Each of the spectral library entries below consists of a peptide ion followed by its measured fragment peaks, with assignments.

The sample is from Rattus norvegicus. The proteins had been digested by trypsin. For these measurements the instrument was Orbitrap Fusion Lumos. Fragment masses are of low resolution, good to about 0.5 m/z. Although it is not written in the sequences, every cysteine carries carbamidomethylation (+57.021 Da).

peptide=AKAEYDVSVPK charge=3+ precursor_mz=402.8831
129.2:10
136.1:6 <imm. Y>
147.2:7 <y(1)+>
175.2:10
187.2:5
215.5:8
233.2:5
244.1:17 <y(2)+>
260.3:5
261.2:6
265.3:25 <y(5)++>
268.3:5
278.1:14
288.3:10
309.3:7
322.8:8 <y(6)++>
329.4:5
339.8:35 <b(6)++>
343.4:17 <y(3)+>
344.4:5
350.0:7
367.5:6
375.4:26
380.3:13 <b(7)-H2O++>
381.3:12
385.2:12
386.2:6
386.9:7
389.3:98 <b(7)++>
390.5:13
391.5:11
393.5:42
394.4:14
395.3:19 <y(7)-H2O++>
396.7:29
397.4:12
423.8:8 <b(8)-H2O++>
430.3:100 <y(4)+>
431.3:21 <y(4)+ iso1>
432.8:15 <b(8)++>
473.3:12 <b(9)-H2O++>
474.2:5
482.5:7 <b(9)++>
489.2:6
502.0:5
504.4:6 <y(9)++>
507.8:22
508.6:5
517.0:19
517.9:8
529.3:35 <y(5)+>
530.4:7 <y(5)+ iso1>
543.4:6
544.5:11
560.7:9
577.4:6
643.4:5
649.4:5
656.5:5
657.4:11
658.4:6
678.4:30 <b(6)+>
679.4:14 <b(6)+ iso1>
777.5:9 <b(7)+>
Match confidence: almost certain